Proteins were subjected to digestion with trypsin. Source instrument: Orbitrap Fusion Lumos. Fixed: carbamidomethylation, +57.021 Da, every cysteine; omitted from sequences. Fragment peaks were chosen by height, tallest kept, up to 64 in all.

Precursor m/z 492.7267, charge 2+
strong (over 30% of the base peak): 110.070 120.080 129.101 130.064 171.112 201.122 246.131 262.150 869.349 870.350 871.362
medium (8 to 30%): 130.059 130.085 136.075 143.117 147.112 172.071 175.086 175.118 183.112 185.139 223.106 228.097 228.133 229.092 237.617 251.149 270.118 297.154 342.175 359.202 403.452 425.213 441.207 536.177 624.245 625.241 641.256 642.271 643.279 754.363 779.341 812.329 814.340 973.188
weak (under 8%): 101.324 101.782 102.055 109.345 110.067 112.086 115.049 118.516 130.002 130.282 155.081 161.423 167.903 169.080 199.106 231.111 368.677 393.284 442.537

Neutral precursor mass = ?
The neutral mass is 983.439 Da, from (m/z − 1.00728) × 2.

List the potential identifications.
LGGNW[+31.9898]YSR [0.90]

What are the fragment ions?
871.36 is y7, 171.11 is b2, 262.15 is y2, 175.12 is y1, 425.21 is y3, 814.34 is y6, 143.12 is a2, 228.13 is b3, 136.08 is imm Y, 342.18 is b4, 229.09 is internal-GGN, 643.28 is y4, 112.09 is imm R-NH3

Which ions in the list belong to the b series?
b2, b3 and b4.

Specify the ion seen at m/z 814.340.
m/z 814.340 is labelled y6, which refers to the last 6 residues (GNWYSR), charge 1+.

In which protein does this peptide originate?
Conserved protein/domain typically associated with flavoprotein oxygenase DIM6/NTAB family-like protein (Fjoh_1593, A5FJK1), residues 186 to 193.

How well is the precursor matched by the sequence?
The m/z calculates to 492.7303, so the error is -7.4 ppm.